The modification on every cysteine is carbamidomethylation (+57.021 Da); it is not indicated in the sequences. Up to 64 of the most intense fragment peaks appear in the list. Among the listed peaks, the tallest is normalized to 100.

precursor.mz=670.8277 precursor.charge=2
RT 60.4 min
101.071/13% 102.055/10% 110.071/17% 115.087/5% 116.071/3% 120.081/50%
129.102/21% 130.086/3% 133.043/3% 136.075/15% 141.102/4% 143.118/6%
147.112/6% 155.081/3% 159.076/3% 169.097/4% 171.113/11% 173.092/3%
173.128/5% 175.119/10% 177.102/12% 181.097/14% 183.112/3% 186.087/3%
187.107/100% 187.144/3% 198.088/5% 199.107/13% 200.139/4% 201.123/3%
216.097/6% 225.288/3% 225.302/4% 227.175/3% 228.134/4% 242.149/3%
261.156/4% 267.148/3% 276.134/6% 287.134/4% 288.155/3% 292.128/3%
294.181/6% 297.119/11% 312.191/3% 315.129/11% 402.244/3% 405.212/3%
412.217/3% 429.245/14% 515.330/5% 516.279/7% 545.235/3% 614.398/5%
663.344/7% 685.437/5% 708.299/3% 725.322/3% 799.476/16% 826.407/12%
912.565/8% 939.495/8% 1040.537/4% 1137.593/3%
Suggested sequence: QSAFQYLQSTPA 55%
Precursor neutral mass: 1339.641 Da
Fragment ions: y2 +PA (187.107) | y3 +T (288.155) | b2 +QS (216.097) | b3 +A (287.134) | b6 +FQY (725.322) | y2-H2O (169.097) | b2-H2O (198.088) | b5-NH3 (545.235) | b6-NH3 (708.299) | a1 (101.071) | internal QYL (405.212) | immonium F (120.081) | immonium Y (136.075)

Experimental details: The specimen is from Homo sapiens. Recorded for this sample: material: Achilles tendon biopsy; clinical group: acute Achilles tendon rupture; method: C18 nanoLC, Q Exactive HF, data-dependent HCD. Enzymatic digestion was performed using trypsin. Ions fragmented via HCD.